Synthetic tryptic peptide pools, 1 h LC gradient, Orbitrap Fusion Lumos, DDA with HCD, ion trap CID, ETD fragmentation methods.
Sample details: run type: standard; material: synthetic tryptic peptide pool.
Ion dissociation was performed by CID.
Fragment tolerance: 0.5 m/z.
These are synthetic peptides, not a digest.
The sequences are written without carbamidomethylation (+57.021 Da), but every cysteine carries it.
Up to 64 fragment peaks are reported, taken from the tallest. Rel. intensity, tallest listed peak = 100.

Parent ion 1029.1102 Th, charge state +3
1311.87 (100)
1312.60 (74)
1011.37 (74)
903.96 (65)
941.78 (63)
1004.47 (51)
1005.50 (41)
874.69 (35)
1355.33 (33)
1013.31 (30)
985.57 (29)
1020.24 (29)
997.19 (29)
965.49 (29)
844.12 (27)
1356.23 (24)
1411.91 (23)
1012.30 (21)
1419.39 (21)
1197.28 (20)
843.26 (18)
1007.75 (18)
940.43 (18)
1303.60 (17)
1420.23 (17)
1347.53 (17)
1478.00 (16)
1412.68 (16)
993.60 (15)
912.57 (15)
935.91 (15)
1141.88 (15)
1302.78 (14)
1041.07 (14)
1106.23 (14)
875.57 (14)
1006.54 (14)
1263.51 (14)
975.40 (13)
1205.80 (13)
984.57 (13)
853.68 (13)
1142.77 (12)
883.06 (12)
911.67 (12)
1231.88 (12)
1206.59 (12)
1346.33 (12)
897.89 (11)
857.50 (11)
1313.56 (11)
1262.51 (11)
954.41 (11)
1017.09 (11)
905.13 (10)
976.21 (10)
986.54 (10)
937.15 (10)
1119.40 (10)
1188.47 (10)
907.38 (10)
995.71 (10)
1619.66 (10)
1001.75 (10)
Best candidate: MMLSPDQAADSDHPSSAHSDPESLGGTDTK as its M+1 isotope
Estimated confidence: medium
Neutral mass: 3084.309 Da (M+1 peak)
Fragment ions: 874.69 = b26^3 or y26^3; 903.96 = y27^3; 907.38 = y9; 941.78 = y28^3; 1004.47 = y10; 1005.50 = y10 M+1; 1013.31 = y20^2; 1041.07 = b20^2; 1106.23 = y22^2; 1119.40 = y11; 1141.88 = y23^2; 1188.47 = y12-H2O or b23-H2O^2; 1205.80 = y24^2; 1262.51 = b12; 1311.87 = y26^2; 1355.33 = y27^2; 1411.91 = y28^2; 1419.39 = b28^2